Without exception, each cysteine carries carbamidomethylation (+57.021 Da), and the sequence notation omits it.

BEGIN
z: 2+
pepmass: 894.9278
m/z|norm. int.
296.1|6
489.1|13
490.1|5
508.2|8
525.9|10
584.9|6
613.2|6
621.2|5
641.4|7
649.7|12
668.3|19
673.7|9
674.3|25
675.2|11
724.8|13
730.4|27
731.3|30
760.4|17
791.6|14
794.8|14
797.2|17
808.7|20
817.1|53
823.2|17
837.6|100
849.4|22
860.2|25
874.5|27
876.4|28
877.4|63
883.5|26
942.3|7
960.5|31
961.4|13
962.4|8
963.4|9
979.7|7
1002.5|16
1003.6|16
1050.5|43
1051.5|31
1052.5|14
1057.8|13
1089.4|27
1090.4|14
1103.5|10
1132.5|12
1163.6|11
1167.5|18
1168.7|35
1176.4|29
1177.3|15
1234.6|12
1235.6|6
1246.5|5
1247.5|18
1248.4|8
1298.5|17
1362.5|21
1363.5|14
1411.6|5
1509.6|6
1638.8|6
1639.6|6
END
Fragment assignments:
mz,ion
960.5,y7
1176.4,y9
1089.4,y8
1362.5,y11
668.3,y5
1247.5,y10
797.2,y6
1177.3,y9 isotope
794.8,y13(2+)
1090.4,y8 isotope
1363.5,y11 isotope
961.4,y7 isotope
1103.5,b10-H2O
1248.4,y10 isotope
508.2,y4
942.3,y7-H2O
1639.6,b14 isotope
296.1,b3-H2O
613.2,b6
1509.6,b13
1638.8,b14
Proposed peptides:
1) VTLLDASEYECEVEK[+4.0251] (near certain, 99%)
Formula: C76H117[2H]4N17O30S
Mass error: -1.5 ppm
Backbone bonds with an ion: 11 of 14
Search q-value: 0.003
Protein's organism: Homo sapiens
Order not fixed by the main ion series: V1-T2, E12-V13

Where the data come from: This sample is of Homo sapiens origin. Recorded for this sample: strain: Flp-In T-REx 293; material: cells; time: 3 h induction. The protease used was trypsin. Instrument | LTQ Orbitrap Elite. Expect fragment mass errors of up to 0.5 m/z.